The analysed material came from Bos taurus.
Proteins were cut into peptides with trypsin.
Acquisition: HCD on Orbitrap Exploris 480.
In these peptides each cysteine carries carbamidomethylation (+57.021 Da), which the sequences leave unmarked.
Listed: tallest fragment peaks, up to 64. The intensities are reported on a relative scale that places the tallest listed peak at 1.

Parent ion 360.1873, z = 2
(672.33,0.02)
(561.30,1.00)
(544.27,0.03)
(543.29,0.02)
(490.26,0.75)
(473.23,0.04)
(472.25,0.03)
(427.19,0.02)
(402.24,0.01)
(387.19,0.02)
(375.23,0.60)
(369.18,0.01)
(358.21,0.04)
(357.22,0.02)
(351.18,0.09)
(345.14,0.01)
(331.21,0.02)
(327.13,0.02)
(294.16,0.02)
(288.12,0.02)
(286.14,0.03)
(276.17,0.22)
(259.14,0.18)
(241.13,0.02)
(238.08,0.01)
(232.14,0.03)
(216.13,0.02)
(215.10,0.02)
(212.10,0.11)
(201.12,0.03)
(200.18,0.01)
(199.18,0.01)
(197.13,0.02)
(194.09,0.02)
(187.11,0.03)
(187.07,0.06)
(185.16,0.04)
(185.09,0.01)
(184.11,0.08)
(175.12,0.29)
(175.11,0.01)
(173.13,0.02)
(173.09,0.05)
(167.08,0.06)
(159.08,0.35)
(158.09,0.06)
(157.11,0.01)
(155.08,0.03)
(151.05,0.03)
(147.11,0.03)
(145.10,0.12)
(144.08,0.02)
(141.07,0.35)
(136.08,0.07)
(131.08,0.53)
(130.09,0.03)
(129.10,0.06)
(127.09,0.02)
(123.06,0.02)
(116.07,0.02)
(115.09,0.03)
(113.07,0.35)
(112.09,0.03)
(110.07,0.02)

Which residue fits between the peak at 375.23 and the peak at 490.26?
The match is aspartate (D): gap 115.03, residue mass 115.03.

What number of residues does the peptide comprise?
The peptide is 7 residues long.

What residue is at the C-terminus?
Residue: arginine (R).

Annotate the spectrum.
175.12 y1 +R | 276.17 y2 +T | 375.23 y3 +V | 490.26 y4 +D | 561.30 y5 +A | 159.08 b2 +GT | 345.14 b4 +AD | 157.11 y1-H2O | 158.09 y1-NH3 | 259.14 y2-NH3 | 357.22 y3-H2O | 358.21 y3-NH3 | 472.25 y4-H2O | 473.23 y4-NH3 | 543.29 y5-H2O | 544.27 y5-NH3 | 141.07 b2-H2O | 212.10 b3-H2O | 327.13 b4-H2O | 131.08 a2 | 351.18 p-H2O^2 | 145.10 TA-CO internal | 155.08 TA-H2O internal | 173.09 TA internal | 173.13 VT-CO internal | 187.07 AD internal | 187.11 DV-CO internal | 201.12 VT internal | 215.10 DV internal | 286.14 ADV internal | 288.12 TAD internal | 387.19 TADV internal | 112.09 imm(R-NH3)

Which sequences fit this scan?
{"GTADVTR": "98%"}

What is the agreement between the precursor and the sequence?
Calculation gives m/z 360.1878, hence an error of -1.3 ppm.

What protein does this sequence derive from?
Solute carrier family 2, facilitated glucose transporter member 1 (SLC2A1, P27674), residues 233 to 239.

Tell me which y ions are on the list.
y1, y2, y3, y4 and y5.

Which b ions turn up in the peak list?
b2 and b4.